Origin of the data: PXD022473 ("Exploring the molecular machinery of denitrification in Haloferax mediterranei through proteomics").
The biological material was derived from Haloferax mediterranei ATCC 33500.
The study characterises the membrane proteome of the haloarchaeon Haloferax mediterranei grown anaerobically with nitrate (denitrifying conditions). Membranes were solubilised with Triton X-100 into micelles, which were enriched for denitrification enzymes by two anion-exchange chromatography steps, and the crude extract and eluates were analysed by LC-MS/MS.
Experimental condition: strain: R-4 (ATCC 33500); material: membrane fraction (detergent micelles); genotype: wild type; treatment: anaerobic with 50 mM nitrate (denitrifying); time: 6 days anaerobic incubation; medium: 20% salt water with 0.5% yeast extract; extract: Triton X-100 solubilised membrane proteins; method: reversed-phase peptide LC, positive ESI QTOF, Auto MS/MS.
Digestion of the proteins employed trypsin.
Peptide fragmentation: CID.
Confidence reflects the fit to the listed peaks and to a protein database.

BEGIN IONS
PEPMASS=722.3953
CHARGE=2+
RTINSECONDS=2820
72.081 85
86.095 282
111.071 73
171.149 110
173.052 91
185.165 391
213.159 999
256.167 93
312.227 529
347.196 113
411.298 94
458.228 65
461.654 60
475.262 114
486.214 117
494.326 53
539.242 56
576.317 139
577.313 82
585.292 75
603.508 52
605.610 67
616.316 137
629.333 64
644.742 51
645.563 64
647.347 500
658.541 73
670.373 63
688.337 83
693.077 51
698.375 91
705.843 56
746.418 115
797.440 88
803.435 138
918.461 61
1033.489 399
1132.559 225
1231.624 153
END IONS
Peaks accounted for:
213.159: b2
312.227: b3
647.347: y7
1033.489: y11
185.165: a2
86.095: immonium L/I
1132.559: y12
1231.624: y13
576.317: y6
803.435: y9
616.316: y13^2
746.418: y8
475.262: y5
411.298: b4
698.375: b7
797.440: b8
72.081: immonium V
458.228: y5-NH3
629.333: y7-H2O
670.373: a7
918.461: y10
Putative peptide: VIVVDDGVATGATAR
Conf.: very strong, 99%
Error: +2.2 ppm; Share of listed intensity explained: 77%; Bond coverage: 9 of 14; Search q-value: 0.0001; From protein: Phosphoribosyltransferase (prt, I3R0U2); Protein's organism: Haloferax mediterranei; Measured neutral mass: 1442.776 Da; Order taken from the database: V1-I2, G11-R15